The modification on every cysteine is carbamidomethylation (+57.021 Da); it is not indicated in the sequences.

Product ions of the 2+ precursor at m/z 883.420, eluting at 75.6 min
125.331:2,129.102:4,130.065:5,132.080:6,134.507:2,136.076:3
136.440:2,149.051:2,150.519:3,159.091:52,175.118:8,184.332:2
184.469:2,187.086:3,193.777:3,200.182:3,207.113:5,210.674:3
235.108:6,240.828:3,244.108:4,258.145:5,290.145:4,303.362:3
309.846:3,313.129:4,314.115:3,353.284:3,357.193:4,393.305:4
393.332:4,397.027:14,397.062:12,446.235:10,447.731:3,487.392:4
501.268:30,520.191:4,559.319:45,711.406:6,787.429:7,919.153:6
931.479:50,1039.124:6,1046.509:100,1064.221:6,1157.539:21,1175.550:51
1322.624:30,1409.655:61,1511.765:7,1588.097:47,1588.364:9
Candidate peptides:
* IGWSFEN(deam)GSLDLGVDR	secure, 99%
Mods: deamidation on N7; Calculated monoisotopic mass: 1764.8319 Da; Intensity explained: 67%; Bond coverage: 10 of 15; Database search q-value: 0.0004
Peak annotations:
175.12	y1
290.15	y2
446.24	y4
559.32	y5
787.43	y7
931.48	y9
1046.51	y10
1175.55	y11
1322.62	y12
1409.66	y13
357.19	b3
1157.54	y11-18
207.11	internal-SF-28
235.11	internal-SF
244.11	internal-GW
258.15	internal-GSL
159.09	imm(W)

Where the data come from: The sample under study is from Schistosoma mansoni. Dissected worm fragments were sonicated, denatured with RapiGest, reduced, alkylated and trypsin-digested; 700 ng of peptides per run were separated over a 90 min gradient on a Q Exactive HF in positive mode with Top16 DDA. The sample: material: esophageal fragment of adult worm; time: adult, 45 days after mouse infection. Enzymatic digestion was performed using trypsin. Acquired on Q Exactive HF.